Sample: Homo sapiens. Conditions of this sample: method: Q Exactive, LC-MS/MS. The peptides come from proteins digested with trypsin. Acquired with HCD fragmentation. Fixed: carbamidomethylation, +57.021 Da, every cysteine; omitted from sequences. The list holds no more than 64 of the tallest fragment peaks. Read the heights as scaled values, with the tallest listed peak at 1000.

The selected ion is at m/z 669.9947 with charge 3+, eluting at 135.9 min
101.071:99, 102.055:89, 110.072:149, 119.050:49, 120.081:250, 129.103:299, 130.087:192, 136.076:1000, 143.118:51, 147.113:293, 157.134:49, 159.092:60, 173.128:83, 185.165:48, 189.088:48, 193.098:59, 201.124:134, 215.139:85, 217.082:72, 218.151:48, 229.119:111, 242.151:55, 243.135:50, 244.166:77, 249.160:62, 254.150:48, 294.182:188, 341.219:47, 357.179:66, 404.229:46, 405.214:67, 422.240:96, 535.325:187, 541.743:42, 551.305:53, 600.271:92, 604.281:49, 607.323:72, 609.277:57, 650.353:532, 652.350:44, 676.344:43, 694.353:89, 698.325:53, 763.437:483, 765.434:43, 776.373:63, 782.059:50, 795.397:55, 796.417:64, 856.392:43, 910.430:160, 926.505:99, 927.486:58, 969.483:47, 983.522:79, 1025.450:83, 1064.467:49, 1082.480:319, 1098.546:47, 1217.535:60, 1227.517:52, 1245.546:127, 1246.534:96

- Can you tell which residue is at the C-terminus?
  Lysine (K)

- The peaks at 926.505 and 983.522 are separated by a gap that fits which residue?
  The spacing of 57.017 matches glycine (G), whose residue mass is 57.021.

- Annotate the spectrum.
  147.113 y1 +K
294.182 y2 +F
422.240 y3 +Q
535.325 y4 +L
650.353 y5 +D
763.437 y6 +I
926.505 y7 +Y
983.522 y8 +G
1098.546 y9 +D
607.323 b5
694.353 b6 +S
795.397 b7 +T
910.430 b8 +D
1025.450 b9 +D
1082.480 b10 +G
541.743 b10(2+)
1245.546 b11 +Y
129.103 y1-H2O
130.087 y1-NH3
404.229 y3-H2O
405.214 y3-NH3
676.344 b6-H2O
1064.467 b10-H2O
173.128 internal-LS-CO
189.088 internal-ST
201.124 internal-LS
217.082 internal-TD
229.119 internal-ID
242.151 internal-LQ
357.179 internal-DLQ
101.071 immonium Q
120.081 immonium F
136.076 immonium Y

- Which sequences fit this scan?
  - YSRLSSTDDGYIDLQFK: 0.99